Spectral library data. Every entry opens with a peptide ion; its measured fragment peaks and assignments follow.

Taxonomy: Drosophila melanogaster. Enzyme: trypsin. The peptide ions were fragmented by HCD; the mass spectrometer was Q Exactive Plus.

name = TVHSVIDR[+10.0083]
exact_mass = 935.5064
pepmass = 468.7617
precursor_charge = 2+
70.066, 13
72.082, 16 = immonium V
74.061, 5 = a1
84.045, 5
84.082, 8
86.097, 20 = immonium L/I
87.056, 6
88.040, 5 = immonium D
90.095, 8
101.072, 3
102.056, 3
104.054, 3
110.072, 35 = immonium H
120.081, 3
128.108, 3
129.103, 13
130.087, 4
132.077, 7
136.076, 6
137.117, 11
138.066, 3
147.113, 7
155.118, 3
155.127, 6
159.113, 3
173.129, 31 = a2
175.119, 14
185.128, 18 = y1
198.059, 3
200.140, 3
201.124, 7 = b2
203.121, 3
211.144, 2
212.149, 8
225.098, 5 = int HS
226.082, 3
229.137, 6
243.109, 3
288.203, 35
320.172, 3 = b3-H2O
338.183, 14 = b3
359.698, 26 = y6-H2O++
368.203, 7
368.703, 100 = y6++
375.684, 5
413.239, 4 = y3
418.237, 6 = y7++
418.712, 3
424.912, 5
425.246, 2
429.228, 3
442.235, 3
450.209, 4
450.703, 5
458.726, 3
459.755, 9 = precursor-H2O++
512.308, 8 = y4
599.339, 32 = y5
651.322, 22
660.330, 3
679.360, 4
692.346, 5
705.377, 3
736.399, 21 = y6
Confidence: firm, 99%

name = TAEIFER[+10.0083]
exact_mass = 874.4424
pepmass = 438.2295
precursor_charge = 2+
70.066, 18
72.082, 23
74.061, 23 = a1
84.045, 7 = immonium E-H2O
84.082, 7
86.097, 100 = immonium L/I
88.040, 3
90.095, 4
97.241, 3
101.072, 10
102.056, 8 = immonium E
110.072, 12
116.071, 5
120.081, 24 = immonium F
129.103, 11
130.087, 3
136.076, 9
137.117, 6
143.082, 3
145.097, 68 = a2
147.113, 6
155.082, 4 = b2-H2O
155.127, 8
157.134, 46
161.092, 3
173.092, 52 = b2
173.129, 4
175.119, 7
183.113, 4
183.150, 3
185.128, 28 = y1
185.165, 7
197.129, 5
199.181, 4
201.087, 4 = int AE
201.124, 8
209.104, 4
215.139, 4
224.103, 5
229.119, 5
234.145, 3
248.161, 3
251.150, 3
252.180, 4
302.135, 11 = b3
314.170, 5 = y2
367.534, 11
367.869, 5
371.241, 7
403.718, 3
461.239, 20 = y3
462.293, 3
482.268, 5
550.798, 8
573.321, 3
574.323, 22 = y4
591.336, 5
622.401, 4
645.393, 6
685.353, 3 = y5-H2O
690.404, 21
703.366, 35 = y5
760.421, 6
774.403, 5 = y6
Confidence: firm, 99%

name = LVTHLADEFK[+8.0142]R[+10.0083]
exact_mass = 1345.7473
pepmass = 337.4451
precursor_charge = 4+
97.065, 14
101.060, 24
102.055, 12 = immonium E
109.065, 8
110.072, 44 = immonium H
115.076, 18
120.081, 58 = immonium F
123.081, 17
125.060, 10
128.107, 17
129.103, 14
137.117, 14
144.081, 15
146.064, 12
147.113, 13
157.134, 12
167.093, 9
169.086, 17
173.129, 29 = int VT-CO
185.128, 40 = y1
185.165, 44 = a2
195.088, 14
199.181, 29
201.124, 15 = int VT
223.155, 14 = int HL-CO
227.176, 9
233.998, 23
234.656, 62 = y3++
235.108, 9
239.114, 42 = int TH
251.150, 23 = int HL
252.008, 26
260.013, 23
290.172, 47 = y4-H2O++
299.178, 10 = y4++
304.212, 10 = y2-NH3
321.237, 27 = y2
344.856, 10
345.190, 96 = y8+++
352.198, 12 = int THL
356.691, 10 = y5++
372.870, 12
375.235, 11
378.538, 10
378.873, 100 = y9+++
392.210, 33 = y6++
405.892, 9
409.220, 10
411.895, 46 = y10+++
413.184, 12
437.215, 10 = int HLAD
446.298, 33
448.252, 8
448.752, 59 = y7++
468.305, 20 = y3
517.281, 69 = y8++
538.263, 12
559.383, 15
560.253, 12
567.805, 31 = y9++
597.348, 13 = y4
712.375, 22 = y5
783.412, 36 = y6
896.496, 20 = y7
Confidence: firm, 99%